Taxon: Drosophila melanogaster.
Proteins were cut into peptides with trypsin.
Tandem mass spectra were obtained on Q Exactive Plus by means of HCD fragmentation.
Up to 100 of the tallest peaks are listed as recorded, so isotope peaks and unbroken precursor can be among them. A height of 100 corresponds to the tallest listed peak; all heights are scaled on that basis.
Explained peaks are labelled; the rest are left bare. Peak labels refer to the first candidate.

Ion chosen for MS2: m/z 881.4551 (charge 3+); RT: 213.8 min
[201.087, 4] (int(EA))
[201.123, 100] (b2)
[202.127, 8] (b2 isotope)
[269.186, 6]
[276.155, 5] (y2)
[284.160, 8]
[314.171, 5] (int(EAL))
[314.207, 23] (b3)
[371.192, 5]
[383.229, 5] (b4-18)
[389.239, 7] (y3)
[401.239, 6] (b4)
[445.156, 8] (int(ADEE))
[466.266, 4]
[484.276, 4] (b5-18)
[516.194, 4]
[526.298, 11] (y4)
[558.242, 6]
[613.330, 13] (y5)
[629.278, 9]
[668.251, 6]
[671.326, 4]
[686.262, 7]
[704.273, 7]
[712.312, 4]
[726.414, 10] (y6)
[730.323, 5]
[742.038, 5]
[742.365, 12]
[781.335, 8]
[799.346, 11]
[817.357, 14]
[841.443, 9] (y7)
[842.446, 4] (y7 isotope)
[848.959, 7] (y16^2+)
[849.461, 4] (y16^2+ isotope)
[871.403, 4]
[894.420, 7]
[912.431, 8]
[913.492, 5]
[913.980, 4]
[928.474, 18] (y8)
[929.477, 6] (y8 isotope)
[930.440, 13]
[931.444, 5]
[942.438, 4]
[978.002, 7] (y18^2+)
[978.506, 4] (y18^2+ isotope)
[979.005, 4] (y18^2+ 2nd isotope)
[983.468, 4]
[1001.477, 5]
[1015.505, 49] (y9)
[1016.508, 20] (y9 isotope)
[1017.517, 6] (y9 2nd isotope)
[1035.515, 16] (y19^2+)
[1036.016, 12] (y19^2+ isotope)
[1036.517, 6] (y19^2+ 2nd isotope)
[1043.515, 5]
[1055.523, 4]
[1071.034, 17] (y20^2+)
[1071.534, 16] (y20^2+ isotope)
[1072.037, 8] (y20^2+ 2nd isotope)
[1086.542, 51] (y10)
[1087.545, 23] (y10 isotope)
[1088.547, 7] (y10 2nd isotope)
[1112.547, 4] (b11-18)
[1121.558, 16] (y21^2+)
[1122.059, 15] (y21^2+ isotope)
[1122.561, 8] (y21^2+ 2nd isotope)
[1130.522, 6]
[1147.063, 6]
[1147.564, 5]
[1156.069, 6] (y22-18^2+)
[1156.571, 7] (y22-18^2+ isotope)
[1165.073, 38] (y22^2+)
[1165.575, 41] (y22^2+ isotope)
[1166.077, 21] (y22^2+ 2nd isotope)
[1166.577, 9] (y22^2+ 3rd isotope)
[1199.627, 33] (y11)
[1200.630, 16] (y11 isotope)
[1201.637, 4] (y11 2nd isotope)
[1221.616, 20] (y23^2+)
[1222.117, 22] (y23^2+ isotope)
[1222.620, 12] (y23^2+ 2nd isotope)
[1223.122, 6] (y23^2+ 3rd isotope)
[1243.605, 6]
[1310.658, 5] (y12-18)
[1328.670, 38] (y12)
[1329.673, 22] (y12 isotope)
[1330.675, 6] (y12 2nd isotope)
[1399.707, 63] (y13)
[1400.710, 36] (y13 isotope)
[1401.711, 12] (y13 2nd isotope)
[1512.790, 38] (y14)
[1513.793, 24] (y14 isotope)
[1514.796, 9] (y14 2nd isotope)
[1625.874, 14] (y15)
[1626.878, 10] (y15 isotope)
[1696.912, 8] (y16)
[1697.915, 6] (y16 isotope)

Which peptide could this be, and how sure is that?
{"SIISTADEEALLAELASSDLSHLEK": 0.99}

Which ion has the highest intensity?
Peak at m/z 201.123, assigned b2: the first 2 residues (SI), charge 1+.

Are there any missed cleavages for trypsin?
No, none.